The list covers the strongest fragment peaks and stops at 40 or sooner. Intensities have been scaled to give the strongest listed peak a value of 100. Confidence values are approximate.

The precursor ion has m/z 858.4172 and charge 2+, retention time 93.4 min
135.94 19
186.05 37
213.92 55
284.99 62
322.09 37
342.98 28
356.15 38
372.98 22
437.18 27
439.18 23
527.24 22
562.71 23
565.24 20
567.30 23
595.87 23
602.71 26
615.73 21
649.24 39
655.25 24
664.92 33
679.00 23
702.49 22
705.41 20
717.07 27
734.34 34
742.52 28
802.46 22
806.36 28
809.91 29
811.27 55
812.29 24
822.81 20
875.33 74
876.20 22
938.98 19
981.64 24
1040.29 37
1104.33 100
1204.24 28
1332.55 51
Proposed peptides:
* GLNVEVNDPELVDM(+15.99)R (99%)
Elemental formula: C71H118N20O27S; Theoretical neutral mass: 1714.8196 Da; Error: +0.1 ppm; Intensity explained: 37%; Bond coverage: 8 of 14; Observed mass: 1714.820 Da
Peak assignments:
y2	322.09
y3	437.18
y5	649.24
y7	875.33
y9	1104.33
y10²⁺	602.71
y11	1332.55
b3	284.99
a4	356.15
y7 iso1	876.20

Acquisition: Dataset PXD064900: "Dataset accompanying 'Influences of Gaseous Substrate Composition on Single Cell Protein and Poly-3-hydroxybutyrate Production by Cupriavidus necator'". The analysed material came from Cupriavidus necator H16. Cupriavidus necator was grown in bioreactors on different H2:CO2 gas ratios (1:1, 3:1, 8:1) to study single cell protein and PHB production. Cell pellets were sampled on days 0, 1 and 7 for label-free proteomics to compare protein expression across gas ratios and time. The proteins underwent trypsin digestion. MS used: Orbitrap Fusion Lumos. Expect fragment mass errors of up to 0.5 m/z.